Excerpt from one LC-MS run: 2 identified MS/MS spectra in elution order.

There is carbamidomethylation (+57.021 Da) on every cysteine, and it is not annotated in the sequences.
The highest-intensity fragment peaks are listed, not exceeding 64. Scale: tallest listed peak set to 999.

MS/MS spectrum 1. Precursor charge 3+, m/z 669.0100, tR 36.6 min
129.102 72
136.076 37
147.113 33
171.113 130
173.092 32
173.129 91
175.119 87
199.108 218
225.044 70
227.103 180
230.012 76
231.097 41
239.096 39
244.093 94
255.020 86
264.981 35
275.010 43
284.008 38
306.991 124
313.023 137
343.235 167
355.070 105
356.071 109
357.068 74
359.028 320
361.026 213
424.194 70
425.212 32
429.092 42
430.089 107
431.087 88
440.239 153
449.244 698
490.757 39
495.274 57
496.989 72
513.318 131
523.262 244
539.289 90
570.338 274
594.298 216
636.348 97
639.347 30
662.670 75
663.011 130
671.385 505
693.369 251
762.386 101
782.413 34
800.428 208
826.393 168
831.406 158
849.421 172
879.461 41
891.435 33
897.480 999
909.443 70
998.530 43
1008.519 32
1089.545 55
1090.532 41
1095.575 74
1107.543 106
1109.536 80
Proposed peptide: [Carbamyl]-ASAGHVAVSSPTPETGPLQR
Match probability: 90%
Runners-up: -
Identified fragments: y8 897.48; y8(2+) 449.24; y6 671.39; y5 570.34; int(PT) 199.11; b13-18(2+) 594.30; y7 800.43; int(PE) 227.10; y8-18(2+) 440.24; y4 513.32; prec-18(3+) 663.01; int(VA) 171.11; y10-18(2+) 539.29; y1 175.12; y10 1095.58; y9 998.53; b12-18 1090.53; int(ET) 231.10; y7-18 782.41

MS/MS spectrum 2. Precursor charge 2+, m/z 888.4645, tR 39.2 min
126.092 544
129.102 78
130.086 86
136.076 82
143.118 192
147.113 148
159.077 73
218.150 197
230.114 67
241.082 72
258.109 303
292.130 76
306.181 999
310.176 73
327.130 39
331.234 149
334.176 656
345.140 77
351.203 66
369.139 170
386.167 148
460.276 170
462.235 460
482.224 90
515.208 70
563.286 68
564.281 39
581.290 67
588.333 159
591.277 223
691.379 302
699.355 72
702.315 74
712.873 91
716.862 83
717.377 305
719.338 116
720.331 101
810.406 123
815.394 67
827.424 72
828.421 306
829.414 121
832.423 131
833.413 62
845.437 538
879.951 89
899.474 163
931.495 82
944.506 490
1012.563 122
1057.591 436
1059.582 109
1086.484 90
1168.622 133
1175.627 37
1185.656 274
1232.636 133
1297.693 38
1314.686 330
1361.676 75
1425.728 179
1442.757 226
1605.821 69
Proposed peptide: [Acetyl]-KYQEQLVQEQELAK
Match probability: 85%
Runners-up: K[Acetyl]YQEQLVQEQELAK (15%)
The fragments leave the site open.
Identified fragments (best match): a2 306.18; b2 334.18; y7 845.44; y8 944.51; b3 462.24; y9 1057.59; y11 1314.69; y7-17 828.42; y6 717.38; int(QE) 258.11; y10 1185.66; y12 1442.76; b4 591.28; y2 218.15; a1 143.12; y12-17 1425.73; y4 460.28; y5 588.33; y3 331.23; y1 147.11; int(QEQ) 386.17; y10-17 1168.62; b6 832.42; b5 719.34; y12-18(2+) 712.87; prec-17(2+) 879.95; y1-17 130.09; imm. Y 136.08; b7 931.50; y1-18 129.10; int(YQ) 292.13; b5-17 702.32; y7-18 827.42; int(QEQE) 515.21; y13 1605.82; a4 563.29; int(QE-28) 230.11

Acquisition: Sample species: Homo sapiens. Proteolysis: trypsin. Precursor fragmentation: HCD.